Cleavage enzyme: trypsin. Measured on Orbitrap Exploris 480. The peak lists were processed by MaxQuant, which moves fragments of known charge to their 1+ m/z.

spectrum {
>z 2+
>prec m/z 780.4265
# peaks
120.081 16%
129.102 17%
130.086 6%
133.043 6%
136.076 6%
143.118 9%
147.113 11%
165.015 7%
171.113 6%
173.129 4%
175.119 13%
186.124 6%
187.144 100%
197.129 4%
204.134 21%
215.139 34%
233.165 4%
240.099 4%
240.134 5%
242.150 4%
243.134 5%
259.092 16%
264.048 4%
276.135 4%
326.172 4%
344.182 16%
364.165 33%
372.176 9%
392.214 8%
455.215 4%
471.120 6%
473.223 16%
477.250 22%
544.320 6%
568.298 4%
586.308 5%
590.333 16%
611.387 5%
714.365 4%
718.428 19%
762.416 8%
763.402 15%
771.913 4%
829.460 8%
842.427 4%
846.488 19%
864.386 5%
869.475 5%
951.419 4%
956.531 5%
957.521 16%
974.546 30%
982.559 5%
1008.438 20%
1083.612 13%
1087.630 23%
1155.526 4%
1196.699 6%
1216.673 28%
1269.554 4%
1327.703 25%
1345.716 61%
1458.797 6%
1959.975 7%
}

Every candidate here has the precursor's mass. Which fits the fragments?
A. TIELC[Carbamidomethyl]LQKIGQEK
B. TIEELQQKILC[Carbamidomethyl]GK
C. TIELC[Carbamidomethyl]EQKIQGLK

The answer is TIEELQQKILC[Carbamidomethyl]GK, option B.

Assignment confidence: 0.99
Peak identities: y1 (147.113); y2 (204.134); y3 (364.165); y4 (477.250); y5 (590.333); y6 (718.428); y7 (846.488); y8 (974.546); y9 (1087.630); y9^2 (544.320); y10 (1216.673); y11 (1345.716); y12 (1458.797); b2 (215.139); b3 (344.182); b4 (473.223); b5 (586.308); b6 (714.365); b7 (842.427); b9 (1083.612); b10 (1196.699); y1-H2O (129.102); y1-NH3 (130.086); y2-H2O (186.124); y7-NH3 (829.460); y8-NH3 (957.521); y11-H2O (1327.703); b2-H2O (197.129); b3-H2O (326.172); b4-H2O (455.215); b5-H2O (568.298); a2 (187.144); precursor-NH3^2 (771.913); int LQ (242.150); int IE (243.134); int EE (259.092); int IEE (372.176); Imm-C(cam) (133.043)